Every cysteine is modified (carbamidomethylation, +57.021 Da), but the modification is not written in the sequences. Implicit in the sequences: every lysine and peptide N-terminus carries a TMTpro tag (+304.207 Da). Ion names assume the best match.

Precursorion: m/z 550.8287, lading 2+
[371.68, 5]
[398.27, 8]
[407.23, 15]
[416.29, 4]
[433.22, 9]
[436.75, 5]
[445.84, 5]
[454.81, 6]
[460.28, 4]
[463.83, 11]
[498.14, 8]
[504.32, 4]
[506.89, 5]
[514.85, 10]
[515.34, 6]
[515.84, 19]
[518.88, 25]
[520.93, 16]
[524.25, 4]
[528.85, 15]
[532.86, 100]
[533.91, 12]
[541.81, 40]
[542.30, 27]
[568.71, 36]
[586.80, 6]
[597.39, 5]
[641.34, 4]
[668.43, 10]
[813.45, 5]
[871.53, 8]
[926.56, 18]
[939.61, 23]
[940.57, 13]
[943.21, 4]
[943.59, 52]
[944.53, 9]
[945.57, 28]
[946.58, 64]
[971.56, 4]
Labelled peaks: {"460.28": "y4", "597.39": "y5 +H", "668.43": "y6 +A", "433.22": "b1 +Q", "504.32": "b2 +A", "641.34": "b3 +H", "813.45": "b5 +TA", "407.23": "b5 2+", "926.56": "b6 +L", "463.83": "b6 2+", "541.81": "parent-H2O 2+"}
Peptide call: QAHTALR
Estimated probability: 0.99
Could also be: n/a
Modifications: only the fixed ones
Precursor error: +0.5 ppm
Explained intensity: 19%
Bond coverage: 5 of 6
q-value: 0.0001
Order not fixed by the main ion series: T4-A5

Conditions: The analysed material came from Streptomyces formicae. The digesting enzyme was trypsin. How were the spectra acquired? On Orbitrap Eclipse, using CID. Expect fragment mass errors of up to 0.5 m/z.